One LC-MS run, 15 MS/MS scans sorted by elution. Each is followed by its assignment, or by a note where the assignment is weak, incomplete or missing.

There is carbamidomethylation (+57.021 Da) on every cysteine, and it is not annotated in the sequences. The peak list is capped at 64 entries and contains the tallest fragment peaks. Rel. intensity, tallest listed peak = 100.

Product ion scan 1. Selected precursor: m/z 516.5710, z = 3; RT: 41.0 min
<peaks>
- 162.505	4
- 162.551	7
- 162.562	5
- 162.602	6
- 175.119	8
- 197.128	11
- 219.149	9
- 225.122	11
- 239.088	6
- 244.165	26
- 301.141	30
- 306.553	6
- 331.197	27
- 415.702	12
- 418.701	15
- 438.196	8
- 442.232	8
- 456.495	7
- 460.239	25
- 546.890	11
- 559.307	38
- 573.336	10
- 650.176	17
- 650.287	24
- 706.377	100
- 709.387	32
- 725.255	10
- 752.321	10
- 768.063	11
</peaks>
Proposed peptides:
1. KDSAS(ph)SSVFVESPK (unlikely)
2. KDS(ph)ASSSVFVESPK (unlikely)
3. KDSASS(ph)SVFVESPK (unlikely)
4. KDSASSS(ph)VFVESPK (unlikely)
Peak labels, assuming the first:
| m/z | ion |
|---|---|
| 244.165 | y2 |
| 331.197 | y3 |
| 460.239 | y4 |
| 559.307 | y5 |
| 706.377 | y6 |
| 442.232 | y4-H2O |
| 725.255 | b7-H2O |

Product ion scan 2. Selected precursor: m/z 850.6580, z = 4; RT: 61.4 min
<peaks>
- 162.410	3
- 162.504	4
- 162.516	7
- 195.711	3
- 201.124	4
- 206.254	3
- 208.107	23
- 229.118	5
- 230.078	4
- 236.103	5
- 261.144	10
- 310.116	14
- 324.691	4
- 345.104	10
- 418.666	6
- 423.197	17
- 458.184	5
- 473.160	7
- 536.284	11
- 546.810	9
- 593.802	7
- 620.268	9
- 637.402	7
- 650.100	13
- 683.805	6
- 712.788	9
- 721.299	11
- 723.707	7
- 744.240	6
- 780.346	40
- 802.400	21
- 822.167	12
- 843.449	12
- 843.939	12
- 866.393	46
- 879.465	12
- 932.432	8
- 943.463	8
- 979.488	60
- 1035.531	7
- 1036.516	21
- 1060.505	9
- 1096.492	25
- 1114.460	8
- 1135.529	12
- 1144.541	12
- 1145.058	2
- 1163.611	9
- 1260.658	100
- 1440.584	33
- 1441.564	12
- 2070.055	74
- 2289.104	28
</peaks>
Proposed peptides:
1. KFGGGSSSTGLSS(ph)PPSEAPLQSPPEDQGPPPAKK (possible)
2. KFGGGSSSTGLS(ph)SPPSEAPLQSPPEDQGPPPAKK (unlikely)
Peak labels, assuming the first:
| m/z | ion |
|---|---|
| 637.402 | y6 |
| 1163.611 | y11 |
| 1260.658 | y12 |
| 843.449 | y16(2+) |
| 2070.055 | y20 |
| 1035.531 | y20(2+) |
| 866.393 | b10 |
| 979.488 | b11 |
| 1135.529 | b13-H3PO4 |
| 201.124 | LS internal |

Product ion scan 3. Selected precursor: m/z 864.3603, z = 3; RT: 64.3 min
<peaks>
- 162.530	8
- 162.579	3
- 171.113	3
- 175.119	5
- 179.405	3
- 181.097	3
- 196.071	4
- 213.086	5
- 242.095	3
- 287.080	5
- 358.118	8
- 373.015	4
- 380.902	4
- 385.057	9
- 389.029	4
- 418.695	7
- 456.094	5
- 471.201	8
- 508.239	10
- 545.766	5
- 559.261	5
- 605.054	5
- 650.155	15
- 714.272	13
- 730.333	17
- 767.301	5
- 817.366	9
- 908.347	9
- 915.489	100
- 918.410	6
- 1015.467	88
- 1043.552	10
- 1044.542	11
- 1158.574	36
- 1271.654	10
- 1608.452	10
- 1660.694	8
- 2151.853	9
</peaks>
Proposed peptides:
1. S(ph)RSLSNS(ph)NPDISGTPTSPDDEVR (unlikely)
2. SRS(ph)LSNS(ph)NPDISGTPTSPDDEVR (unlikely)
3. SRSLS(ph)NS(ph)NPDISGTPTSPDDEVR (unlikely)
4. S(ph)RSLS(ph)NSNPDISGTPTSPDDEVR (unlikely)
Peak labels, assuming the first:
| m/z | ion |
|---|---|
| 175.119 | y1 |
| 730.333 | y6 |
| 817.366 | y7 |
| 918.410 | y8 |
| 1015.467 | y9 |
| 508.239 | y9(2+) |
| 908.347 | b8-H3PO4 |

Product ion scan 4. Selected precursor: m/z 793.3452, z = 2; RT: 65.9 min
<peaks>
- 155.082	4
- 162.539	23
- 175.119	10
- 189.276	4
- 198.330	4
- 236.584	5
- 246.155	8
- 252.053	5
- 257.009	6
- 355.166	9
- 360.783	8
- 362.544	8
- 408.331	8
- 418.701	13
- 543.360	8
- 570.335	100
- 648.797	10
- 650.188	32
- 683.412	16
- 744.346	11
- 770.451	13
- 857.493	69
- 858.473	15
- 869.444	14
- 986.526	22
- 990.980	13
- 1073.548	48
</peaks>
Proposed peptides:
1. SNS(ph)GSSESSLPNLAR (possible)
2. S(ph)NSGSSESSLPNLAR (possible)
3. SNSGS(ph)SESSLPNLAR (unlikely)
Peak labels, assuming the first:
| m/z | ion |
|---|---|
| 175.119 | y1 |
| 246.155 | y2 |
| 570.335 | y5 |
| 683.412 | y6 |
| 770.451 | y7 |
| 857.493 | y8 |
| 986.526 | y9 |
| 1073.548 | y10 |
| 744.346 | precursor-H3PO4(2+) |

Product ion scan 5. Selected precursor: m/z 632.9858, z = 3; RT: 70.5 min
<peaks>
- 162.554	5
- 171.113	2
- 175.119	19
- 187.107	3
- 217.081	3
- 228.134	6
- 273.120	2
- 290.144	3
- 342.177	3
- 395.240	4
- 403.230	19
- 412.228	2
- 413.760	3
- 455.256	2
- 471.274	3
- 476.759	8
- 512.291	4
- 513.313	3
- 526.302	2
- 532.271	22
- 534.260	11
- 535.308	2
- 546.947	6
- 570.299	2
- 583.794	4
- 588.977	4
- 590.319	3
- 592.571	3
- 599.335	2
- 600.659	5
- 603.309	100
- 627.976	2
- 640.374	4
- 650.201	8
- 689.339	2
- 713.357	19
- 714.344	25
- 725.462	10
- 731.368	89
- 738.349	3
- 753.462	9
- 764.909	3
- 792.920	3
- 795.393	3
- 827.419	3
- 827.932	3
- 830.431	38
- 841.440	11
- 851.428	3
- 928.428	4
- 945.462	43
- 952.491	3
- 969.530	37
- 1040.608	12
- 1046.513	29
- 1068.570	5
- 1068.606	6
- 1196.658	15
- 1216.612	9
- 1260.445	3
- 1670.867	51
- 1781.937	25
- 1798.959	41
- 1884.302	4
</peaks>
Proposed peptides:
1. KS(ph)GSKLGLTDVQAELDR (possible)
2. KSGS(ph)KLGLTDVQAELDR (possible)
Peak labels, assuming the first:
| m/z | ion |
|---|---|
| 175.119 | y1 |
| 290.144 | y2 |
| 403.230 | y3 |
| 532.271 | y4 |
| 603.309 | y5 |
| 731.368 | y6 |
| 830.431 | y7 |
| 945.462 | y8 |
| 1046.513 | y9 |
| 1216.612 | y11 |
| 738.349 | b7 |
| 851.428 | b8 |
| 952.491 | b9 |
| 534.260 | b10(2+) |
| 583.794 | b11(2+) |
| 273.120 | y2-NH3 |
| 713.357 | y6-H2O |
| 714.344 | y6-NH3 |
| 928.428 | y8-NH3 |
| 792.920 | y15-NH3(2+) |
| 1670.867 | y16-H3PO4 |
| 342.177 | b4-H3PO4 |
| 640.374 | b7-H3PO4 |
| 753.462 | b8-H3PO4 |
| 969.530 | b10-H3PO4 |
| 1068.606 | b11-H3PO4 |
| 1196.658 | b12-H3PO4 |
| 795.393 | b15-H2O(2+) |
| 171.113 | LG internal |
| 217.081 | TD internal |
| 228.134 | VQ internal |

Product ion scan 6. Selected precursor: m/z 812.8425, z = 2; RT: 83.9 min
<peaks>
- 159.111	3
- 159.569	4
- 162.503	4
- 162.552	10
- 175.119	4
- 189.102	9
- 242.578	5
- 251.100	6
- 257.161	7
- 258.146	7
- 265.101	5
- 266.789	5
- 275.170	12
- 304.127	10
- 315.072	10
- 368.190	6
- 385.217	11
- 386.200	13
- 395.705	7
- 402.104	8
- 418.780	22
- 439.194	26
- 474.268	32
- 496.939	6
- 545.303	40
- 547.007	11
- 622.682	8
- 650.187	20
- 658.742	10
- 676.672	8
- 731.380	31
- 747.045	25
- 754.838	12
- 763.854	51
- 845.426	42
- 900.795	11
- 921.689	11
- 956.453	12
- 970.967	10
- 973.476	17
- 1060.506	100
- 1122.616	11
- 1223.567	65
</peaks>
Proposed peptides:
1. S(ph)FSYSQNWAAQQK (probable)
2. SFS(ph)YSQNWAAQQK (unlikely)
Peak labels, assuming the first:
| m/z | ion |
|---|---|
| 275.170 | y2 |
| 474.268 | y4 |
| 545.303 | y5 |
| 731.380 | y6 |
| 845.426 | y7 |
| 973.476 | y8 |
| 1060.506 | y9 |
| 1223.567 | y10 |
| 315.072 | b2 |
| 402.104 | b3 |
| 257.161 | y2-H2O |
| 258.146 | y2-NH3 |
| 385.217 | y3-H2O |
| 386.200 | y3-NH3 |
| 956.453 | y8-NH3 |
| 304.127 | b3-H3PO4 |
| 763.854 | precursor-H3PO4(2+) |
| 251.100 | SY internal |

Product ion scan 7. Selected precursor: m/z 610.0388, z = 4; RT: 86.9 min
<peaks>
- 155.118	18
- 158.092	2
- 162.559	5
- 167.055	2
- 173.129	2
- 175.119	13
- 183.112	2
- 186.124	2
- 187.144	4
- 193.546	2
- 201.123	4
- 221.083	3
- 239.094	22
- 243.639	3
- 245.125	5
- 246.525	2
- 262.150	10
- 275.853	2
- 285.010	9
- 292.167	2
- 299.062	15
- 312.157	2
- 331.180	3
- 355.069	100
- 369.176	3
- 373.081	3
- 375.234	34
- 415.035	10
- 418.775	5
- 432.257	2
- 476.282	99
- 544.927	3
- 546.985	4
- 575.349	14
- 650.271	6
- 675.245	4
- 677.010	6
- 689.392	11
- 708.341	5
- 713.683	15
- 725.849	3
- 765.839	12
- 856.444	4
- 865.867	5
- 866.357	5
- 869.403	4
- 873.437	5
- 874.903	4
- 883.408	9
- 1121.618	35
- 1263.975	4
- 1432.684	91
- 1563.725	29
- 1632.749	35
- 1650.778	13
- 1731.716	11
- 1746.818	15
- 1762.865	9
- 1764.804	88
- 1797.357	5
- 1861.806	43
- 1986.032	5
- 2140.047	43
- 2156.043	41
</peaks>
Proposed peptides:
1. S(ph)IEGAHGFSPRPVDMSNVTLSR (likely)
2. SIEGAHGFS(ph)PRPVDMSNVTLSR (unlikely)
Peak labels, assuming the first:
| m/z | ion |
|---|---|
| 175.119 | y1 |
| 262.150 | y2 |
| 375.234 | y3 |
| 476.282 | y4 |
| 575.349 | y5 |
| 689.392 | y6 |
| 675.245 | b6 |
| 765.839 | b14(2+) |
| 158.092 | y1-NH3 |
| 245.125 | y2-NH3 |
| 873.437 | y16-NH3(2+) |
| 183.112 | b2-H3PO4 |
| 312.157 | b3-H3PO4 |
| 369.176 | b4-H3PO4 |
| 650.271 | b12-NH3(2+) |
| 1432.684 | b14-H3PO4 |
| 1563.725 | b15-H3PO4 |
| 1650.778 | b16-H3PO4 |
| 1731.716 | b16-NH3 |
| 865.867 | b16-H2O(2+) |
| 866.357 | b16-NH3(2+) |
| 1764.804 | b17-H3PO4 |
| 173.129 | VT-CO internal |
| 201.123 | VT internal |

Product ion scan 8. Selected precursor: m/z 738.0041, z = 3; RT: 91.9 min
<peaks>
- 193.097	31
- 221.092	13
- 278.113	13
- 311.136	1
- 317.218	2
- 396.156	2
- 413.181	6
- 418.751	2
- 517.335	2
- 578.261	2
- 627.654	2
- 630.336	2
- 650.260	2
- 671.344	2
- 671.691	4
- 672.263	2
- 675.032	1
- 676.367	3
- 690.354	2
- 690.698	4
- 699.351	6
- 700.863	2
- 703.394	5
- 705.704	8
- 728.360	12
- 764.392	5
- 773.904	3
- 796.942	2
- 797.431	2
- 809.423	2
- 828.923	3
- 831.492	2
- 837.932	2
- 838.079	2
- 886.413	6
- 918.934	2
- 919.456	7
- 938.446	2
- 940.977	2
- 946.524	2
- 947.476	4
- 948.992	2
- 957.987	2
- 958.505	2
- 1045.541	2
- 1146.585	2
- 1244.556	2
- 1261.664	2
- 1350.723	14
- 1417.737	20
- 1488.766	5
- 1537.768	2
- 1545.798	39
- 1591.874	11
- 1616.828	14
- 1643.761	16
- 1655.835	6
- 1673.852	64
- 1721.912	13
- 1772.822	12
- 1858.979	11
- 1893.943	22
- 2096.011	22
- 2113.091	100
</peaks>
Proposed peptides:
1. GYGYGAGAGTLS(ph)MDKGESLGIK (confident)
Peak labels:
| m/z | ion |
|---|---|
| 317.218 | y3 |
| 517.335 | y5 |
| 703.394 | y7 |
| 831.492 | y8 |
| 946.524 | y9 |
| 1244.556 | y11 |
| 1643.761 | y16 |
| 886.413 | y18(2+) |
| 221.092 | b2 |
| 278.113 | b3 |
| 1146.585 | y11-H3PO4 |
| 630.336 | y12-H3PO4(2+) |
| 1417.737 | y14-H3PO4 |
| 1488.766 | y15-H3PO4 |
| 1545.798 | y16-H3PO4 |
| 1616.828 | y17-H3PO4 |
| 1673.852 | y18-H3PO4 |
| 1893.943 | y20-H3PO4 |
| 947.476 | y20-H3PO4(2+) |
| 193.097 | a2 |

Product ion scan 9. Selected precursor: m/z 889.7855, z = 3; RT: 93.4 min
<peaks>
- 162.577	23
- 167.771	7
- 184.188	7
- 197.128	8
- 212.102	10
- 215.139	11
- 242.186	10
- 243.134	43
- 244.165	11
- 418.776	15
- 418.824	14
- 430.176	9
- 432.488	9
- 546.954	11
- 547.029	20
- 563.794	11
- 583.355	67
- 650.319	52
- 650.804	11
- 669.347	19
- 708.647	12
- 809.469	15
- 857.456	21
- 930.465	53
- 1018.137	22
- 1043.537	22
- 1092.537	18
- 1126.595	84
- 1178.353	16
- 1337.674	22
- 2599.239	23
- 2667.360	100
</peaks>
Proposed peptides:
1. LELKPIDKS(ph)PEPNPVMTDTPIPR (probable)
Peak labels:
| m/z | ion |
|---|---|
| 583.355 | y5 |
| 930.465 | y8 |
| 1126.595 | y10 |
| 563.794 | y10(2+) |
| 1337.674 | y12 |
| 669.347 | y12(2+) |
| 1092.537 | y19(2+) |
| 243.134 | b2 |
| 809.469 | b7 |
| 1043.537 | y19-H3PO4(2+) |
| 215.139 | a2 |
| 197.128 | PV internal |
| 212.102 | PN internal |
| 242.186 | LK internal |

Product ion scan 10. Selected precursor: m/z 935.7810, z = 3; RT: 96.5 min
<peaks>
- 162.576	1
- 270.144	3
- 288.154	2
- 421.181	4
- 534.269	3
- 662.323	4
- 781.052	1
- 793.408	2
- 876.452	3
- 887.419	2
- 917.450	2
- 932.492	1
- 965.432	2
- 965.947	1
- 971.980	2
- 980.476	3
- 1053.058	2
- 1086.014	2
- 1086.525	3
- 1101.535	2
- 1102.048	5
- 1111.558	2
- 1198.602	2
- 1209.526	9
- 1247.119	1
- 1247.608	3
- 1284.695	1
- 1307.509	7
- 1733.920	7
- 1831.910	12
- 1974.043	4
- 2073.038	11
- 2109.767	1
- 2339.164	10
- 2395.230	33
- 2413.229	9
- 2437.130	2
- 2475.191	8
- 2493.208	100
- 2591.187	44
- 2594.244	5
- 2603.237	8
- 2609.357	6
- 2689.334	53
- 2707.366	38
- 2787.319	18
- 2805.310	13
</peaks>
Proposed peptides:
1. LTPGHELQPLALIDARPCS(ph)RAS(ph)SR (unlikely)
2. LTPGHELQPLALIDARPCSRAS(ph)S(ph)R (unlikely)
3. LTPGHELQPLALIDARPCS(ph)RASS(ph)R (unlikely)
Peak labels, assuming the first:
| m/z | ion |
|---|---|
| 1307.509 | y10 |
| 965.432 | y16(2+) |
| 1086.014 | y18(2+) |
| 2437.130 | y20 |
| 2591.187 | y22 |
| 876.452 | b8 |
| 1209.526 | y10-H3PO4 |
| 1831.910 | y16-H3PO4 |
| 980.476 | y17-H3PO4(2+) |
| 2073.038 | y18-H3PO4 |
| 1101.535 | y19-H3PO4(2+) |
| 2339.164 | y20-H3PO4 |
| 1198.602 | y21-H3PO4(2+) |
| 2493.208 | y22-H3PO4 |
| 1247.119 | y22-H3PO4(2+) |
| 2594.244 | y23-H3PO4 |
| 2805.310 | precursor |
| 421.181 | PGHE internal |
| 534.269 | PGHEL internal |
| 662.323 | PGHELQ internal |
| 1086.525 | y18(2+) isotope |

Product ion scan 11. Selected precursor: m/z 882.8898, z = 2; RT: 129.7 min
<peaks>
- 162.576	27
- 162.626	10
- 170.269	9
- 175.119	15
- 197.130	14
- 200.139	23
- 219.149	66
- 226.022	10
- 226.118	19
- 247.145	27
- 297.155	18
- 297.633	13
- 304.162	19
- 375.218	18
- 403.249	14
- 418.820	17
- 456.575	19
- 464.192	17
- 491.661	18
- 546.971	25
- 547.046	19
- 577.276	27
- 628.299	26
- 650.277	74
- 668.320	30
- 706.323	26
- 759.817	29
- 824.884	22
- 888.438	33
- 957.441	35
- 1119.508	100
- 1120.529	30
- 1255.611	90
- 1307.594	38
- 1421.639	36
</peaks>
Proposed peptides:
1. FVLGMGSSS(ph)IELCER (possible)
2. FVLGMGS(ph)SSIELCER (unlikely)
3. FVLGMGSS(ph)SIELCER (unlikely)
Peak labels, assuming the first:
| m/z | ion |
|---|---|
| 175.119 | y1 |
| 304.162 | y2 |
| 464.192 | y3 |
| 577.276 | y4 |
| 706.323 | y5 |
| 759.817 | y13(2+) |
| 247.145 | b2 |
| 1119.508 | y10-H3PO4 |
| 219.149 | a2 |

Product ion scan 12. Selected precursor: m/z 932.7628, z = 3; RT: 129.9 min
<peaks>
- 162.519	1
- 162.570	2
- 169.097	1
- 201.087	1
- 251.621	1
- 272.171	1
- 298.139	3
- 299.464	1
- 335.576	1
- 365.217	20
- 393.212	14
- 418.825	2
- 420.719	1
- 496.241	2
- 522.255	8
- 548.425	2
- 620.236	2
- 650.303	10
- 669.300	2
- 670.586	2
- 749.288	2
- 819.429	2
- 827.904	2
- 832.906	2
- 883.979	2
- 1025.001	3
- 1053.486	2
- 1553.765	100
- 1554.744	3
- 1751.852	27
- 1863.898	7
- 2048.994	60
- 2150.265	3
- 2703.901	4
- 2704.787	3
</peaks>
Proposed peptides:
1. (pyro)-QLS(ph)VEQPAEPTPPVSDSGDKYSVFR (probable)
Peak labels:
| m/z | ion |
|---|---|
| 1553.765 | y14 |
| 827.904 | y15(2+) |
| 1751.852 | y16 |
| 2048.994 | y19 |
| 1025.001 | y19(2+) |
| 620.236 | b5 |
| 1863.898 | y17-NH3 |
| 393.212 | b4-H3PO4 |
| 522.255 | b5-H3PO4 |
| 650.303 | b6-H3PO4 |
| 169.097 | PA internal |
| 201.087 | AE internal |
| 298.139 | PAE internal |
| 496.241 | PAEPT internal |

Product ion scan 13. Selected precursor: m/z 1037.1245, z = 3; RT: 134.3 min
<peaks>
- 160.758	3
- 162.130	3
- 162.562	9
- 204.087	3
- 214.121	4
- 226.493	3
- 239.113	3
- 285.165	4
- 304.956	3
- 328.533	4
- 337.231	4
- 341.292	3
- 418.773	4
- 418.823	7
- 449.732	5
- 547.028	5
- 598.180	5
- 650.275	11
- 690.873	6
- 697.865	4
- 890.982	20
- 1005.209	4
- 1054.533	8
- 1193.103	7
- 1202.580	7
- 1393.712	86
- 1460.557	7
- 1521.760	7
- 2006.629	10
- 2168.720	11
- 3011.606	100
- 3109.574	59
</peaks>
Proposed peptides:
1. RQTST(ph)PNAS(ph)DLEQQPEINVEEWLHK (unlikely)
2. RQTS(ph)TPNAS(ph)DLEQQPEINVEEWLHK (unlikely)
3. RQTS(ph)T(ph)PNASDLEQQPEINVEEWLHK (unlikely)
4. RQT(ph)STPNAS(ph)DLEQQPEINVEEWLHK (unlikely)
Peak labels, assuming the first:
| m/z | ion |
|---|---|
| 1054.533 | y8 |
| 1393.712 | y11 |
| 1521.760 | y12 |
| 285.165 | b2 |
| 1460.557 | b12 |

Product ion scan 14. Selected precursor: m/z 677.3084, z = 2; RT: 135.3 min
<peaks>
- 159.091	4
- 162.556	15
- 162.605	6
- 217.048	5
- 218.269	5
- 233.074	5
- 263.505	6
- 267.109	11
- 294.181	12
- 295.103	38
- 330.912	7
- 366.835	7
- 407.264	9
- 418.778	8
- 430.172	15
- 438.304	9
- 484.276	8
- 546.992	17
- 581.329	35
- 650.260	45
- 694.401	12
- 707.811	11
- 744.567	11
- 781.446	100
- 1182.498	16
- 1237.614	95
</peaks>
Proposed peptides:
1. QGS(ph)GYSLSSLFK (likely)
2. QGSGY(ph)SLSSLFK (unlikely)
Peak labels, assuming the first:
| m/z | ion |
|---|---|
| 294.181 | y2 |
| 407.264 | y3 |
| 581.329 | y5 |
| 781.446 | y7 |

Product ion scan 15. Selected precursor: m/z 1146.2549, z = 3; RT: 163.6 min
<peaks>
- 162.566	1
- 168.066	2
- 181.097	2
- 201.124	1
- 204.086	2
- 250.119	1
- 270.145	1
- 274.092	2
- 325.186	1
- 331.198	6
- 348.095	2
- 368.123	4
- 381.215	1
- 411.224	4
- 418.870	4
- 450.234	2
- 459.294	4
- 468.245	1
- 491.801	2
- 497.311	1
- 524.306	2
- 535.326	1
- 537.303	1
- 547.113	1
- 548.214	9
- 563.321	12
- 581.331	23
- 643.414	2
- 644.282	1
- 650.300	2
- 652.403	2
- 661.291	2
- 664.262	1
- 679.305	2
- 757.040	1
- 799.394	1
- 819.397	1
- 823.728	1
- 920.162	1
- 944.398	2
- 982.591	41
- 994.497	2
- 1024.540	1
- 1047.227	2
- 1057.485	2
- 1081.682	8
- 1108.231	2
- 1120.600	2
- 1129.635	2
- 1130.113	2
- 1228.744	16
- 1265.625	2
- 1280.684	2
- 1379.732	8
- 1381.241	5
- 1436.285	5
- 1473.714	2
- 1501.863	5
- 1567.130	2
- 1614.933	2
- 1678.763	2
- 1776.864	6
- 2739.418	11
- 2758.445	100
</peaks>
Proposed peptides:
1. SIS(ph)PTLPTSQSPSGSDISLSSVFVPLEAIKPSK (probable)
Peak labels:
| m/z | ion |
|---|---|
| 331.198 | y3 |
| 459.294 | y4 |
| 643.414 | y6 |
| 982.591 | y9 |
| 491.801 | y9(2+) |
| 1228.744 | y11 |
| 1501.863 | y14 |
| 1614.933 | y15 |
| 1129.635 | y22(2+) |
| 1280.684 | y25(2+) |
| 2758.445 | y27 |
| 1379.732 | y27(2+) |
| 1436.285 | y28(2+) |
| 201.124 | b2 |
| 368.123 | b3 |
| 679.305 | b6 |
| 1120.600 | y22-H2O(2+) |
| 270.145 | b3-H3PO4 |
| 468.245 | b5-H3PO4 |
| 548.214 | b5-H2O |
| 581.331 | b6-H3PO4 |
| 661.291 | b6-H2O |
| 1265.625 | b13-H3PO4 |
| 411.224 | PLEA internal |
| 524.306 | PLEAI internal |
| 652.403 | PLEAIK internal |

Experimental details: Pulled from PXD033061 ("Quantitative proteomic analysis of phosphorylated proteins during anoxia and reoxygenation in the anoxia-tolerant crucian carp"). Species sampled: Carassius carassius. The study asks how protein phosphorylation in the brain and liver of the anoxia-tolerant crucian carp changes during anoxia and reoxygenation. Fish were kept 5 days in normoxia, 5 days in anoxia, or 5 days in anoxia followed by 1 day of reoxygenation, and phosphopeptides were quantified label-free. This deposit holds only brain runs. Sample conditions: material: brain; extract: phosphopeptides (TiO2 enrichment). Cleaved with trypsin. The instrument was Q Exactive.